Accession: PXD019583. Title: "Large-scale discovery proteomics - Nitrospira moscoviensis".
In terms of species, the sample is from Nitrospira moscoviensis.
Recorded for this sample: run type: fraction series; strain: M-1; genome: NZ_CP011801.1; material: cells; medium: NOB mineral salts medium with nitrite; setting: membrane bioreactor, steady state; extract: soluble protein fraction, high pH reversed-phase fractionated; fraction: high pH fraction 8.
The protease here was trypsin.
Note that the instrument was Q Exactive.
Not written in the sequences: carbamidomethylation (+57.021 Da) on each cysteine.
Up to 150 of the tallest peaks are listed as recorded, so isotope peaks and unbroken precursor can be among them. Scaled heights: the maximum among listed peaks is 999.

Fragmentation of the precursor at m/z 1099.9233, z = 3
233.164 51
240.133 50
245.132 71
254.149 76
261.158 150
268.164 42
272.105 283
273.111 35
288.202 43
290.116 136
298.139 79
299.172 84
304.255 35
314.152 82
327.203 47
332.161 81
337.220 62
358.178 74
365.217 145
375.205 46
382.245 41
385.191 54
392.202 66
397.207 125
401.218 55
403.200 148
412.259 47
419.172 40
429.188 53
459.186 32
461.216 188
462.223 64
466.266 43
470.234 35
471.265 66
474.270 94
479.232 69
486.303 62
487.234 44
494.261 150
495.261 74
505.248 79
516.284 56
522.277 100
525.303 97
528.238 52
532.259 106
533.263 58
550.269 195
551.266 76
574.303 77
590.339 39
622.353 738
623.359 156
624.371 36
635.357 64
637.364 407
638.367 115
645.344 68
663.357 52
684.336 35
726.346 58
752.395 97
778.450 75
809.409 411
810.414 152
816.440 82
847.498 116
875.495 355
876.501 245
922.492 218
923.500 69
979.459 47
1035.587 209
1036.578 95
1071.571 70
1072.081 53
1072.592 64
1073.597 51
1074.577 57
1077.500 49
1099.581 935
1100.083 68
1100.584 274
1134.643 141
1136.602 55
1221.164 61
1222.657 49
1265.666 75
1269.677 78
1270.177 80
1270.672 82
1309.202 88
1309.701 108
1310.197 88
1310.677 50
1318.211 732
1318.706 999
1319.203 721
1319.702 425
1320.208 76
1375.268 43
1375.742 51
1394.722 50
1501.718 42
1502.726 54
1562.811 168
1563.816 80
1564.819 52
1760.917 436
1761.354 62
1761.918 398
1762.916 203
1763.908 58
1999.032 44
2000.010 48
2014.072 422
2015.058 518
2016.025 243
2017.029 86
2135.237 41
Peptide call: ASMLFLPPGLEKPGVPTPAEMVILGDSVYLR
Match confidence: 99%
Elemental formula: C152H245N35O42S2 | Explained intensity: 71% | Backbone bonds with an ion: 19 of 30 | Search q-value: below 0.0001 | Protein's organism: Nitrospira moscoviensis | Measured neutral mass: 3296.748 Da | Order taken from the database: A1-M3, G9-E11, P13-V15, P16-T17, P18-A19, S27-Y29, L30-R31
Peak labels:
288.202	y2
637.364	y5
752.395	y6
809.409	y7
922.492	y8
1035.587	y9
1134.643	y10
1265.666	y11
1394.722	y12
1562.811	y14
1760.917	y16
2014.072	y19
1071.571	y20++
1221.164	y23++
1269.677	y24++
1318.211	y25++
290.116	b3
403.200	b4
550.269	b5
663.357	b6
1309.202	y25-H2O++
272.105	b3-H2O
385.191	b4-H2O
532.259	b5-H2O
645.344	b6-H2O
2016.025	b20-NH3
375.205	a4
635.357	a6
233.164	int(LF-CO)
245.132	int(ML)
254.149	int(PGV)
261.158	int(LF)
268.164	int(PGL)
298.139	int(PAE)
314.152	int(SML-H2O)
332.161	int(SML)
365.217	int(LPPG)
382.245	int(KPGV)
397.207	int(PGLE)
479.232	int(SMLF)
494.261	int(PPGLE)
525.303	int(PGLEK)
622.353	int(PPGLEK)
273.111	b3-H2O iso1
495.261	int(PPGLE) iso1
533.263	b5-H2O iso1
623.359	int(PPGLEK) iso1
638.367	y5 iso1
810.414	y7 iso1
923.500	y8 iso1
1072.081	y20++ iso1
1072.592	y20++ iso2
1270.177	y24++ iso1
1270.672	y24++ iso2
1309.701	y25-H2O++ iso1
1310.197	y25-H2O++ iso2
1318.706	y25++ iso1
1319.203	y25++ iso2
1319.702	y25++ iso3
1563.816	y14 iso1
1564.819	y14 iso2
1761.918	y16 iso1
1762.916	y16 iso2
1763.908	y16 iso3
2015.058	y19 iso1
2017.029	b20-NH3 iso1